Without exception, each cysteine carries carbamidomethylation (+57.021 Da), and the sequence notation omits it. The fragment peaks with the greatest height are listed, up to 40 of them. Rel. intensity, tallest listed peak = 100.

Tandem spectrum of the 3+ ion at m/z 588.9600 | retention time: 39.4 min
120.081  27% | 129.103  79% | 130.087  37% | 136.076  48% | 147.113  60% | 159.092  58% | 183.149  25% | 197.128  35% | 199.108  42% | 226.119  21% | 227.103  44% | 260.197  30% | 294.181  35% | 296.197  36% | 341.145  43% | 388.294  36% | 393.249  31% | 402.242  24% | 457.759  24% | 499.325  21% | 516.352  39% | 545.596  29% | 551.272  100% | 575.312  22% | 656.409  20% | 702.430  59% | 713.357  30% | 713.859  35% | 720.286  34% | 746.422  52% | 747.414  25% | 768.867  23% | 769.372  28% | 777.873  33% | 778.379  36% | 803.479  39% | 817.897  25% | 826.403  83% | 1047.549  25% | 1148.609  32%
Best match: LPENYTDETWQKLK
Probability: 0.90
Next best: n/a
Molecular formula: C80H121N19O26
Share of listed intensity explained: 76%
Bond coverage: 10 of 13
Protein's organism: Homo sapiens
Fragment matches: 147.11 -> y1, 260.20 -> y2, 388.29 -> y3, 516.35 -> y4, 702.43 -> y5, 803.48 -> y6, 402.24 -> y6++, 1047.55 -> y8, 713.36 -> y11++, 777.87 -> y12++, 826.40 -> y13++, 551.27 -> y13+++, 129.10 -> y1-H2O, 130.09 -> y1-NH3, 499.33 -> y4-NH3, 457.76 -> y7-H2O++, 768.87 -> y12-H2O++, 817.90 -> y13-NH3++, 183.15 -> a2, 199.11 -> internal-PE-CO, 227.10 -> internal-PE, 341.15 -> internal-PEN, 720.29 -> internal-PENYTD, 136.08 -> imm(Y), 159.09 -> imm(W), 713.86 -> y11++ isotope, 769.37 -> y12-H2O++ isotope, 778.38 -> y12++ isotope

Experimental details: The analysed material came from Homo sapiens. Digest: trypsin. How were the ions fragmented? By HCD.